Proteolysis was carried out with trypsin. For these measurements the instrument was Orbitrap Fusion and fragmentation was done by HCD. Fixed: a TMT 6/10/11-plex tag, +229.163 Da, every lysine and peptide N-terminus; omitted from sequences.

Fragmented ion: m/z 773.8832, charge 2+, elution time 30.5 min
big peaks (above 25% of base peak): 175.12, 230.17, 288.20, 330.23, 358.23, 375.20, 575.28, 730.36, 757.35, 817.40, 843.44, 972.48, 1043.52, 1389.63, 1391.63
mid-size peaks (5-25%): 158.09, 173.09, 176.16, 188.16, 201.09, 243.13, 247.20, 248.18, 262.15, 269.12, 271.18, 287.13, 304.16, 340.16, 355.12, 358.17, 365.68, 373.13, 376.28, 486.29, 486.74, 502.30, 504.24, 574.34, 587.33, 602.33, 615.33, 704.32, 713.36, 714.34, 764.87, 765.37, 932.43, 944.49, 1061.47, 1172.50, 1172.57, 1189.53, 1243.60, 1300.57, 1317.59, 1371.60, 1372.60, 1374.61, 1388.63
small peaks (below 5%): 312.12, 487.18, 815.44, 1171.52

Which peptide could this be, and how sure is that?
QQEDLEAEAER
How sure: firm
Lower-ranked matches: none found

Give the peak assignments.
b4 = 730.36 | y1 = 175.12 | cleaved tag = 230.17 | y7 = 817.40 | b6 = 972.48 | y5 = 575.28 | b1 = 358.23 | y3 = 375.20 | b5 = 843.44 | b7 = 1043.52 | a1 = 330.23 | y10 = 1189.53 | b2 = 486.29 | b8 = 1172.57 | int. EA = 201.09 | b3 = 615.33 | y8 = 932.43 | y1-NH3 = 158.09 | y9 = 1061.47 | p-NH3++ = 765.37 | y3-NH3 = 358.17 | b9 = 1243.60 | a6 = 944.49 | y2-NH3 = 287.13 | y6 = 704.32 | a3 = 587.33 | y2 = 304.16 | int. EA-CO = 173.09 | int. QED = 373.13 | y4 = 504.24 | p-H2O++ = 764.87 | y10-NH3 = 1172.50 | int. QED-H2O = 355.12 | int. LE = 243.13 | a5 = 815.44 | y10-H2O = 1171.52

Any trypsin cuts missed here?
None present.

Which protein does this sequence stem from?
DDRGK domain-containing protein 1 (Ddrgk1, Q9VDD1), residues 152 to 162.

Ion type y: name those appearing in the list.
y1, y2, y3, y4, y5, y6, y7, y8, y9 and y10.

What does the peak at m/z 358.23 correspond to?
The peak at m/z 358.23 is assigned to b1, which represents the first residue (Q), charge 1+.